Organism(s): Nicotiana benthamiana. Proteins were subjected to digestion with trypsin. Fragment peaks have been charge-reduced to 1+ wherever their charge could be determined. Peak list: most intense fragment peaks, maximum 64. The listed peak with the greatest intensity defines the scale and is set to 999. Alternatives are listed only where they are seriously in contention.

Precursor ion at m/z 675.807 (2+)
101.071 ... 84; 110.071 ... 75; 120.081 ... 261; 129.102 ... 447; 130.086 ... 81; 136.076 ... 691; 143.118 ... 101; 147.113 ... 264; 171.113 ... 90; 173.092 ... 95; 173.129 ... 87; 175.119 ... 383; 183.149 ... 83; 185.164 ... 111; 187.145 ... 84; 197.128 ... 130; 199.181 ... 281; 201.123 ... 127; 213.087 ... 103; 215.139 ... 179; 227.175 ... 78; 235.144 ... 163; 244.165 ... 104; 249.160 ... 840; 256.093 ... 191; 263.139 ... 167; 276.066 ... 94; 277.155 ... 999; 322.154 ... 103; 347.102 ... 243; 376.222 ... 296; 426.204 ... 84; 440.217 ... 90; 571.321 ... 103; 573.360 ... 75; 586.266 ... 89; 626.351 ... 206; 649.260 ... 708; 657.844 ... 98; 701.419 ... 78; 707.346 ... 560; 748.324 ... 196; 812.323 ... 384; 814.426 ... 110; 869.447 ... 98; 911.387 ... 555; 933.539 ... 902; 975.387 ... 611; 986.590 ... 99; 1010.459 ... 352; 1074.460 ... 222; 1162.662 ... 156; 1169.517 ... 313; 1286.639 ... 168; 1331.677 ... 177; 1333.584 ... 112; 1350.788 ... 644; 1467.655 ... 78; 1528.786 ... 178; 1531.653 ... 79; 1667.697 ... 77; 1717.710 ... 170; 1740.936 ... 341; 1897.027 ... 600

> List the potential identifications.
LYVYYPDDM(ox)R [0.99]

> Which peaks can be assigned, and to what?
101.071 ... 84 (unassigned); 110.071 ... 75 (unassigned); 120.081 ... 261 (unassigned); 129.102 ... 447 (unassigned); 130.086 ... 81 (unassigned); 136.076 ... 691 (Y immonium); 143.118 ... 101 (unassigned); 147.113 ... 264 (unassigned); 171.113 ... 90 (unassigned); 173.092 ... 95 (unassigned); 173.129 ... 87 (unassigned); 175.119 ... 383 (y1); 183.149 ... 83 (unassigned); 185.164 ... 111 (unassigned); 187.145 ... 84 (unassigned); 197.128 ... 130 (unassigned); 199.181 ... 281 (unassigned); 201.123 ... 127 (unassigned); 213.087 ... 103 (unassigned); 215.139 ... 179 (unassigned); 227.175 ... 78 (unassigned); 235.144 ... 163 (unassigned); 244.165 ... 104 (unassigned); 249.160 ... 840 (a2); 256.093 ... 191 (unassigned); 263.139 ... 167 (unassigned); 276.066 ... 94 (unassigned); 277.155 ... 999 (b2); 322.154 ... 103 (y2); 347.102 ... 243 (unassigned); 376.222 ... 296 (b3); 426.204 ... 84 (int(YVY)); 440.217 ... 90 (unassigned); 571.321 ... 103 (unassigned); 573.360 ... 75 (unassigned); 586.266 ... 89 (unassigned); 626.351 ... 206 (unassigned); 649.260 ... 708 (y5); 657.844 ... 98 (unassigned); 701.419 ... 78 (unassigned); 707.346 ... 560 (unassigned); 748.324 ... 196 (y6-CH4SO); 812.323 ... 384 (y6); 814.426 ... 110 (unassigned); 869.447 ... 98 (unassigned); 911.387 ... 555 (y7-CH4SO); 933.539 ... 902 (unassigned); 975.387 ... 611 (y7); 986.590 ... 99 (unassigned); 1010.459 ... 352 (y8-CH4SO); 1074.460 ... 222 (y8); 1162.662 ... 156 (unassigned); 1169.517 ... 313 (unassigned); 1286.639 ... 168 (unassigned); 1331.677 ... 177 (unassigned); 1333.584 ... 112 (unassigned); 1350.788 ... 644 (unassigned); 1467.655 ... 78 (unassigned); 1528.786 ... 178 (unassigned); 1531.653 ... 79 (unassigned); 1667.697 ... 77 (unassigned); 1717.710 ... 170 (unassigned); 1740.936 ... 341 (unassigned); 1897.027 ... 600 (unassigned)

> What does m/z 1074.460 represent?
m/z 1074.460 corresponds to y8, i.e. the last 8 residues (VYYPDDMR), charge 1+.

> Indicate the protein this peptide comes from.
Calmodulin-binding protein 60 D (LOC107760446, A0A1S3X1W4, Nicotiana tabacum), residues 322 to 331 (not unique: other genes encoding it, 1).

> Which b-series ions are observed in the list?
b2 and b3.

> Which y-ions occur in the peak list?
y1, y2, y5, y6, y7 and y8.